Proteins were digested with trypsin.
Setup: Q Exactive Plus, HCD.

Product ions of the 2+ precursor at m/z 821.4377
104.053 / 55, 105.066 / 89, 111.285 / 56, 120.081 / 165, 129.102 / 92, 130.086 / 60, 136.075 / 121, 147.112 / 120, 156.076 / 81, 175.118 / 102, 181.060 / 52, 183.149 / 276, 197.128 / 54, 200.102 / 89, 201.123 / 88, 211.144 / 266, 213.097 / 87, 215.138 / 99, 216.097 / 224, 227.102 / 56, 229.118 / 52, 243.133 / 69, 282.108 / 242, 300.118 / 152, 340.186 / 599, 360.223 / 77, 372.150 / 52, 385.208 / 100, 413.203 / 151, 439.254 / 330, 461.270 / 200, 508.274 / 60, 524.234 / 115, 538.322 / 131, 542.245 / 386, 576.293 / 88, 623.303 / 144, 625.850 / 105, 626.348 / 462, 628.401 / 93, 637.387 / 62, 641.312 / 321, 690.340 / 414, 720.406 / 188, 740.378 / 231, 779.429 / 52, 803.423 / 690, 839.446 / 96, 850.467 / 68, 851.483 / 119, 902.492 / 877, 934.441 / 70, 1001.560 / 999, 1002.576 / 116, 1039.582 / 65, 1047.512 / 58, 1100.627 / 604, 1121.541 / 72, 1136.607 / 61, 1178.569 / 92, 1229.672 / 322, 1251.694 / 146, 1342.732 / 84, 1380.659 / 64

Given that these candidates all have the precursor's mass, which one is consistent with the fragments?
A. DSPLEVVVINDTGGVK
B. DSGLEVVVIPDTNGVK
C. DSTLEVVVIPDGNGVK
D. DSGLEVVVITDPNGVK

It is A, DSPLEVVVINDTGGVK. How many b and y ions match? 17 for A, 2 for B, 2 for C and 2 for D.

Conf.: 99%
Matched peaks:
* 129.102 = y1-H2O
* 130.086 = y1-NH3
* 147.112 = y1
* 183.149 = PL-CO internal
* 201.123 = EV-CO internal
* 211.144 = PL internal
* 215.138 = LE-CO internal
* 216.097 = TGG internal
* 229.118 = EV internal
* 243.133 = LE internal
* 282.108 = b3-H2O
* 300.118 = b3
* 340.186 = PLE internal
* 360.223 = y4
* 385.208 = a4
* 413.203 = b4
* 439.254 = PLEV internal
* 461.270 = y5
* 524.234 = b5-H2O
* 538.322 = PLEVV internal
* 542.245 = b5
* 576.293 = y6
* 623.303 = b6-H2O
* 637.387 = PLEVVV internal
* 641.312 = b6
* 690.340 = y7
* 720.406 = y14^2
* 740.378 = b7
* 803.423 = y8
* 839.446 = b8
* 902.492 = y9
* 1001.560 = y10
* 1100.627 = y11
* 1229.672 = y12